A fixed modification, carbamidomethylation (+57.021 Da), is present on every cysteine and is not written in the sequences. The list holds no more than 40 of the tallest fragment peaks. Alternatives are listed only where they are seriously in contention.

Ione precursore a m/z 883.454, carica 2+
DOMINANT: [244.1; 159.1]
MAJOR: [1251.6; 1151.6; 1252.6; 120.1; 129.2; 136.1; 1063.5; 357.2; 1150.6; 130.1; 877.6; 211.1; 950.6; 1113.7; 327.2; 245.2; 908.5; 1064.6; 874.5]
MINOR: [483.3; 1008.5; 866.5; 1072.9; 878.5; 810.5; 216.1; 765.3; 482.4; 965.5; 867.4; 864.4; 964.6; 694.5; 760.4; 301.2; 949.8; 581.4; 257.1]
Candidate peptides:
- WSAGLTSSQ[+0.9840]VDLYIPK (0.80)
Observed mass: 1764.893 Da
Annotation:
y2: 244.1
y11: 1251.6
y11 M+1: 1252.6
Y immonium: 136.1
y9: 1063.5
y3: 357.2
y10: 1150.6
b3-H2O: 327.2
y9 M+1: 1064.6
prec-H2O^2: 874.5
b2-NH3: 257.1

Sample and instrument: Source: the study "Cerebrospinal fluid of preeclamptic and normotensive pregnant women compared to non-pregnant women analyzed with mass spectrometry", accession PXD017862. Source species: Homo sapiens. Recorded for this sample: material: cerebrospinal fluid. For digestion, trypsin was used. Spectra from Orbitrap Fusion Lumos, fragmentation method HCD. Fragment m/z values are accurate only to about 0.5.